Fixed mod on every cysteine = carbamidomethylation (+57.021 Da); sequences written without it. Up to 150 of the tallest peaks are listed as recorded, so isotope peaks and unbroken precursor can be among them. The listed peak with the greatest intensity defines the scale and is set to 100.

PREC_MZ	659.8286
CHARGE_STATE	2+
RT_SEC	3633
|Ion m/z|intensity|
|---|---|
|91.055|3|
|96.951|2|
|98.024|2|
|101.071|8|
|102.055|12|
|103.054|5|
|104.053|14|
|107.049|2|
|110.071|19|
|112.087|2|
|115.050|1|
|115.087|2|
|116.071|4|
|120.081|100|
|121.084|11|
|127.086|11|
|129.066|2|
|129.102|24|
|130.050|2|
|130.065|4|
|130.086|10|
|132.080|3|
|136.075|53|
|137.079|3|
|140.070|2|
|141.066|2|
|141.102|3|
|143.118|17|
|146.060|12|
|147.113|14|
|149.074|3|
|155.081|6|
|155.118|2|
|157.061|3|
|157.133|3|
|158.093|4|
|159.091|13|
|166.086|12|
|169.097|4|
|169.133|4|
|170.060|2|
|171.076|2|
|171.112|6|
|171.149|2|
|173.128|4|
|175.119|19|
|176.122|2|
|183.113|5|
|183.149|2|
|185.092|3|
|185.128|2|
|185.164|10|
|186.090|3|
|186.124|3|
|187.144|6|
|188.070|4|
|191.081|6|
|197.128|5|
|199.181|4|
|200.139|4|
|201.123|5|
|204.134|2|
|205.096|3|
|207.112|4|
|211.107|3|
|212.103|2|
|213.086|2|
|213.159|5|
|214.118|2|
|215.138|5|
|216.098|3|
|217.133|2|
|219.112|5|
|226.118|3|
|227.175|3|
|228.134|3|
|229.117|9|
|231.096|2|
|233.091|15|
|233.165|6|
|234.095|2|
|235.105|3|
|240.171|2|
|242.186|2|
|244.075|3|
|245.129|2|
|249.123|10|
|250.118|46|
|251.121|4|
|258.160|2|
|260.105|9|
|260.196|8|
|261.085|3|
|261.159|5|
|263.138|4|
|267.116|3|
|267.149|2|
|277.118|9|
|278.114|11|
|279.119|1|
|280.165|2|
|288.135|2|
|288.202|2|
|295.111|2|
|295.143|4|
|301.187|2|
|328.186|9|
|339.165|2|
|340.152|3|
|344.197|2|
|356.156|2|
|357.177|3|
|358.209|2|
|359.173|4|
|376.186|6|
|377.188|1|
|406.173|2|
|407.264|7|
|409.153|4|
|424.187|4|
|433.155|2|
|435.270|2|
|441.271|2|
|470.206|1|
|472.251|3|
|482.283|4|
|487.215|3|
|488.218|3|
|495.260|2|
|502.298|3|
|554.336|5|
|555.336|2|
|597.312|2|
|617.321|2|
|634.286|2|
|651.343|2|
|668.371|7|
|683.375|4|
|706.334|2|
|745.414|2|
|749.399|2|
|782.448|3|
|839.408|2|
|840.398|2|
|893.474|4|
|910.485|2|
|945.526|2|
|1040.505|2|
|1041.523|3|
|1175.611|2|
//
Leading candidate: NYMQVEFFLK (confidence 99%)
Chemical formula: C63H91N13O16S
Mass error: -0.1 ppm
Explained intensity: 53%
Backbone bonds with an ion: 8 of 9
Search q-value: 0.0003
Observed mass: 1317.643 Da
Order not fixed by the main ion series: N1-Y2
Assigned peaks:
mz,ion
101.07,imm. Q
102.06,imm. E
104.05,imm. M
120.08,imm. F
121.08,imm. F 13C
129.10,y1-H2O
130.09,y1-NH3
136.08,imm. Y
137.08,imm. Y 13C
147.11,y1
200.14,int(QV-CO)
201.12,int(VE-CO)
211.11,int(VE-H2O)
228.13,int(QV)
229.12,int(VE)
233.17,int(FL-CO)
242.19,y2-H2O
249.12,int(EF-CO)
250.12,a2
251.12,a2 13C
260.11,b2-H2O
260.20,y2
261.09,b2-NH3
261.16,int(FL)
267.12,int(YM-CO)
267.15,int(FF-CO)
277.12,int(EF)
278.11,b2
279.12,b2 13C
295.11,int(YM)
295.14,int(FF)
339.17,int(QVE-H2O)
357.18,int(QVE)
359.17,int(MQV)
376.19,int(VEF)
377.19,int(VEF) 13C
406.17,int(EFF-H2O)
407.26,y3
409.15,b3
424.19,int(EFF)
488.22,int(MQVE)
554.34,y4
555.34,y4 13C
683.38,y5
782.45,y6
893.47,y7-NH3

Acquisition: The digest was prepared with trypsin. Ion dissociation was performed by HCD.